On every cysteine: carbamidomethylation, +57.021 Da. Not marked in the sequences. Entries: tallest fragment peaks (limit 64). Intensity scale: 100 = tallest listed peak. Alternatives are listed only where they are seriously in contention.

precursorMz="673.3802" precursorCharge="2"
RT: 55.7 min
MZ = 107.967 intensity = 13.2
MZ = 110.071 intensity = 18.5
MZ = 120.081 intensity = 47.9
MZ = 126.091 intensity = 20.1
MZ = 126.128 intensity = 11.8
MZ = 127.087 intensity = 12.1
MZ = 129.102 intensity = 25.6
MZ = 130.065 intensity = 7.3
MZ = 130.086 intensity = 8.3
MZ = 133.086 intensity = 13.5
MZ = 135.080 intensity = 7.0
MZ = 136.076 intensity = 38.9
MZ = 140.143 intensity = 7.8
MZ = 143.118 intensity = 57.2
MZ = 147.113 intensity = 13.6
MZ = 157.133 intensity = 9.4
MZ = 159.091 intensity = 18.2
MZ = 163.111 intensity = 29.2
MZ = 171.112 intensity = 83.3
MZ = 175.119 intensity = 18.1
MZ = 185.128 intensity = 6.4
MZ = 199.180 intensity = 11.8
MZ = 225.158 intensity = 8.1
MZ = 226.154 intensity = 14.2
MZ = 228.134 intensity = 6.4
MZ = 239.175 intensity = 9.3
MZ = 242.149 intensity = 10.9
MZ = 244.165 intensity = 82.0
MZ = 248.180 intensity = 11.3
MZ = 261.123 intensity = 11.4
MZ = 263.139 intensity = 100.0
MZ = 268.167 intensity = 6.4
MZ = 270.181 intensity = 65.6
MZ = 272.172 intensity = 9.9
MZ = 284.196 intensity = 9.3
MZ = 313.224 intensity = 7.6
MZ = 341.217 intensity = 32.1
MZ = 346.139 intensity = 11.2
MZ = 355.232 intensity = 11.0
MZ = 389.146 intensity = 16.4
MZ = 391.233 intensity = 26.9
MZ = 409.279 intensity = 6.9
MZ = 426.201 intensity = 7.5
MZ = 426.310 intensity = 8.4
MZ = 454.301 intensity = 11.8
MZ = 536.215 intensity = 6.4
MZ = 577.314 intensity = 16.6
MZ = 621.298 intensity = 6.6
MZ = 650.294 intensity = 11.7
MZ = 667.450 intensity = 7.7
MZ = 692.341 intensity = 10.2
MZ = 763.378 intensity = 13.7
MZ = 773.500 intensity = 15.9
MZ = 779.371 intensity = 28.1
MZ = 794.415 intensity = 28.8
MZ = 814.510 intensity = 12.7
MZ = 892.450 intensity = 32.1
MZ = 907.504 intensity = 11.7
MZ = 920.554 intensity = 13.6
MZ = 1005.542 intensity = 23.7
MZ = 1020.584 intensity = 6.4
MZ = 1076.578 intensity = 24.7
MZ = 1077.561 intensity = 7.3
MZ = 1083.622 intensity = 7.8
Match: GIVALLSDWFPK
Confidence in the match: 0.99
Precursor mass error: +1.2 ppm
Matched intensity: 55%
Bonds covered: 10 of 11
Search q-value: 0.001
Source protein: Enoyl-[acyl-carrier-protein] reductase [NADH] (inhA, Q9S275)
Location: 227-238
Species: Streptomyces coelicolor
Neutral mass: 1344.746 Da
Assigned peaks:
imm(F): 120.081
y1-H2O: 129.102
y1-NH3: 130.086
a2: 143.118
y1: 147.113
internal AL-CO: 157.133
imm(W): 159.091
b2: 171.112
internal AL: 185.128
y2-H2O: 226.154
y2: 244.165
b3: 270.181
internal IVA: 284.196
a4: 313.224
b4: 341.217
internal SDW: 389.146
y3: 391.233
a5: 426.310
b5: 454.301
internal SDWF: 536.215
y4: 577.314
y5: 692.341
y6: 779.371
y7: 892.450
y8: 1005.542
y9: 1076.578

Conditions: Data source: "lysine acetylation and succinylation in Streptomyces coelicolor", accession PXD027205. Sampled organism(s): Streptomyces coelicolor. Sample conditions: strain: M145; material: mycelium cells; medium: TSB with 50 mM glucose; time: log phase, 2 days. Digest: trypsin. Data were collected with HCD fragmentation on Q Exactive HF-X.